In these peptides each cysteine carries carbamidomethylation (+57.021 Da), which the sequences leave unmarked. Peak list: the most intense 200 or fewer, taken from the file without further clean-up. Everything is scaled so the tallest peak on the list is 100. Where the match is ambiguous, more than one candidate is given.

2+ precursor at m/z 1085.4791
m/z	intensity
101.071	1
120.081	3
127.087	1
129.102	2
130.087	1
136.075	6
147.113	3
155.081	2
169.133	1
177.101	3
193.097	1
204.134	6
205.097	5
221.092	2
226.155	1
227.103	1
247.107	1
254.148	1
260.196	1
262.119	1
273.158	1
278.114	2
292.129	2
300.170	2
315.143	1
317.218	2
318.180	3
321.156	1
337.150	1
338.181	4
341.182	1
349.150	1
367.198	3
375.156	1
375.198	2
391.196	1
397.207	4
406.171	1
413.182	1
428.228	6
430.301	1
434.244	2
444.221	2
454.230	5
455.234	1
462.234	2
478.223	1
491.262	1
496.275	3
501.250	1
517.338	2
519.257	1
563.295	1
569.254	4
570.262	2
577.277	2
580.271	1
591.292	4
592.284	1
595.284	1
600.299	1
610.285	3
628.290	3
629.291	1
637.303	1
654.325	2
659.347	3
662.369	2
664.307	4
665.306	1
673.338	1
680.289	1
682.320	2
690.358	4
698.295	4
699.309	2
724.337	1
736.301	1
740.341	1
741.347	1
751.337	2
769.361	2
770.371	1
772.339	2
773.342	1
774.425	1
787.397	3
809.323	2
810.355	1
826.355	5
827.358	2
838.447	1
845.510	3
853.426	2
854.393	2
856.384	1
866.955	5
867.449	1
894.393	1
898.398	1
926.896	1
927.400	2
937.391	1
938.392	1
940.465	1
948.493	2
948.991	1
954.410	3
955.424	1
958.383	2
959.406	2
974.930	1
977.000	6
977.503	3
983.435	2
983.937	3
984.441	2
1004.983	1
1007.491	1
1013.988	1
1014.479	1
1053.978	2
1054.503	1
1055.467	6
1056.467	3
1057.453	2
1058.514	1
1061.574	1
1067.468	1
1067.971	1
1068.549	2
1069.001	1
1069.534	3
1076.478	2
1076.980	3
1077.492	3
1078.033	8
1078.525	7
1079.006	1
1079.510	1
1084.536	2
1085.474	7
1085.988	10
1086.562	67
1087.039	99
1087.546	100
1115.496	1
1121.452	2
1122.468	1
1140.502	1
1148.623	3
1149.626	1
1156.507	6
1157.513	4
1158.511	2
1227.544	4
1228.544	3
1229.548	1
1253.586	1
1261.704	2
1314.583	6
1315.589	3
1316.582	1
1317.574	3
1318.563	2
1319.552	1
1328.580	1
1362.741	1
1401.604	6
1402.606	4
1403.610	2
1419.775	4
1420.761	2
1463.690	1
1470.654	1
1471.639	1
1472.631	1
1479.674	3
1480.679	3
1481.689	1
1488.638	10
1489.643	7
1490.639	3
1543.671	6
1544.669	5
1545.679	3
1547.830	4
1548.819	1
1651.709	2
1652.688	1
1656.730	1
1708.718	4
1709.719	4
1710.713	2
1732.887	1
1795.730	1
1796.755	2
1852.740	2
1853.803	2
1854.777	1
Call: GFLGSGYSSSATTQQEN(+0.98)SYGK
Assignment confidence: 0.99
Calculated monoisotopic mass: 2168.9498 Da
Bonds covered: 19 of 20
Protein: Synemin (SYNM, O15061)
Location: 397-417
Organism: Homo sapiens
Neutral mass: 2168.944 Da
Peak identities: imm Q = 101.07, imm F = 120.08, y1-H2O = 129.10, y1-NH3 = 130.09, imm Y = 136.08, y1 = 147.11, a2 = 177.10, int. GY-CO = 193.10, y2 = 204.13, b2 = 205.10, int. GY = 221.09, b3-H2O = 300.17, b3 = 318.18, y3 = 367.20, b4 = 375.20, b5-H2O = 444.22, y4 = 454.23, y4 M+1 = 455.23, b5 = 462.23, a6 = 491.26, b6-H2O = 501.25, b6 = 519.26, y5 = 569.25, y5 M+1 = 570.26, a7 = 654.33, b7-H2O = 664.31, b7-H2O M+1 = 665.31, y6-H2O = 680.29, b7 = 682.32, y6 = 698.30, y14-NH3++ = 736.30, b8-H2O = 751.34, b8 = 769.36, y7-NH3 = 809.32, y7 = 826.36, y7 M+1 = 827.36, b9 = 856.38, y17++ = 898.40, y18++ = 926.90, y18++ M+1 = 927.40, y8-NH3 = 937.39, y8-NH3 M+1 = 938.39, y8 = 954.41, y19-NH3++ = 974.93, y19++ = 983.44, y19++ M+1 = 983.94, y19++ M+2 = 984.44, y9 = 1055.47, y9 M+1 = 1056.47, p-H2O++ = 1076.48, p-NH3++ = 1076.98, p++ = 1085.47, b12 = 1115.50, y10 = 1156.51, y10 M+1 = 1157.51, y10 M+2 = 1158.51, y11 = 1227.54, y11 M+1 = 1228.54, y11 M+2 = 1229.55, y12 = 1314.58, y12 M+1 = 1315.59, y12 M+2 = 1316.58, y13 = 1401.60, y13 M+1 = 1402.61, y13 M+2 = 1403.61, y14-H2O = 1470.65, y14-NH3 = 1471.64, y14-NH3 M+1 = 1472.63, y14 = 1488.64, y14 M+1 = 1489.64, y14 M+2 = 1490.64, y15 = 1651.71, y16 = 1708.72, y16 M+1 = 1709.72, y16 M+2 = 1710.71, y17 = 1795.73

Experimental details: Sample origin: Homo sapiens. Recorded for this sample: material: prostate tissue (FFPE radical prostatectomy); extract: whole cell protein extract, SAX fractionated; method: Super-SILAC spike-in reference, Q Exactive. The sample was digested using trypsin. Fragmentation was carried out by HCD.